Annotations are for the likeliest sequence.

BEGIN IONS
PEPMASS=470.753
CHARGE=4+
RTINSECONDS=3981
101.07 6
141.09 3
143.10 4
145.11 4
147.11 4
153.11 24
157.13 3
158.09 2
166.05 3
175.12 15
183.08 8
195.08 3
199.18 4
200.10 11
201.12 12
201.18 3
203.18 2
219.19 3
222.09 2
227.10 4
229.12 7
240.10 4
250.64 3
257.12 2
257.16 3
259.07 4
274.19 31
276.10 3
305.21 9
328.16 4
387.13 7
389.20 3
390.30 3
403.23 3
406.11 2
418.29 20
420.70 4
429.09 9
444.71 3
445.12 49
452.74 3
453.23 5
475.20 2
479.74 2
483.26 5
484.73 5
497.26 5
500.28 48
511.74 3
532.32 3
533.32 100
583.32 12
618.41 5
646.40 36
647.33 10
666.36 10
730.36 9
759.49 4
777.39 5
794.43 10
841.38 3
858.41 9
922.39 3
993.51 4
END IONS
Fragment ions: 101.07 = imm(Q) | 158.09 = y1-NH3 | 175.12 = y1 | 200.10 = AQ internal | 201.12 = DL-CO internal | 227.10 = PE internal | 229.12 = DL internal | 250.64 = y4++ | 257.12 = QQ internal | 257.16 = y2-NH3 | 274.19 = y2 | 276.10 = QM(+15.99) internal | 305.21 = whole tag | 328.16 = AQQ internal | 390.30 = a1 | 403.23 = y3 | 418.29 = b1 | 475.20 = AQQM(+15.99) internal | 483.26 = y4-NH3 | 500.28 = y4 | 533.32 = b2 | 583.32 = y5-CH4SO | 618.41 = a3 | 646.40 = b3 | 730.36 = y6-CH4SO | 759.49 = b4 | 858.41 = y7-CH4SO
Peptide call: (+304.21)-LDLIAQQM(+15.99)M(+15.99)PEVR, probability 99%
Modifications: an iTRAQ 8-plex tag on the N-terminus, oxidation on M8 and oxidation on M9
Calculated mass: 1878.9850 Da
Backbone bonds with an ion: 8 of 12
Protein: V-type proton ATPase subunit E 1 (Atp6v1e1, Q6PCU2)
Observed mass: 1878.983 Da

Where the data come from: The sample originates from Rattus rattus. Proteins were proteolysed with trypsin. Instrument and fragmentation method: LTQ Orbitrap Velos, HCD.